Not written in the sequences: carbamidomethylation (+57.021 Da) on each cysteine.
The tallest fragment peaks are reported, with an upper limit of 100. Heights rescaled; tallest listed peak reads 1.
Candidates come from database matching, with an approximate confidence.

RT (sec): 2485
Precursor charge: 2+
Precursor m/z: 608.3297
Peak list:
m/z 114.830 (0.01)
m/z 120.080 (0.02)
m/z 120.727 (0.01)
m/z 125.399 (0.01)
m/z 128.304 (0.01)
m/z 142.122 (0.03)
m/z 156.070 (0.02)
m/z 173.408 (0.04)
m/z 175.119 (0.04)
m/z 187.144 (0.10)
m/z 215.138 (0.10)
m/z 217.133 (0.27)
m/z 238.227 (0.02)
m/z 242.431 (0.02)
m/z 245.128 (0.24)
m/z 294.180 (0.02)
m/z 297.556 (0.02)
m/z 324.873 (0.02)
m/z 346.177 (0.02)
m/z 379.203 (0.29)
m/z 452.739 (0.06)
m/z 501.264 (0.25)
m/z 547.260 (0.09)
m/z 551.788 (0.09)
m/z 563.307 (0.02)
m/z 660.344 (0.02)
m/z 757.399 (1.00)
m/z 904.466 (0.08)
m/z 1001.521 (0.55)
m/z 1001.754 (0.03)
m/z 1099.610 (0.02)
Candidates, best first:
1. ITPFPIAWDR 0.99
Theoretical neutral mass: 1214.6448 Da
Cleavages seen: 7 of 9
Source protein: Bacterial extracellular solute-binding protein (FEAC_09250, A0A0D8FVB3)
Organism: Ferrimicrobium acidiphilum
Neutral mass: 1214.645 Da
Peptide ends: one end was not made by the enzyme
Interpreted peaks:
  120.08 Imm-F
  175.12 y1
  187.14 a2
  215.14 b2
  217.13 PF-CO internal
  245.13 PF internal
  294.18 b3-H2O
  346.18 TPF internal
  379.20 y6 2+
  452.74 y7 2+
  501.26 y8 2+
  547.26 y4
  551.79 y9 2+
  660.34 y5
  757.40 y6
  904.47 y7
  1001.52 y8

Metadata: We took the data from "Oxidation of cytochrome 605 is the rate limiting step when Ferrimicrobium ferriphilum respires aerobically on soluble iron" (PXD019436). Sample species: Ferrimicrobium acidiphilum DSM 19497. Sample details: strain: DSM 19497; material: cells. Digest: trypsin. MS/MS on Orbitrap Fusion, fragmentation by HCD.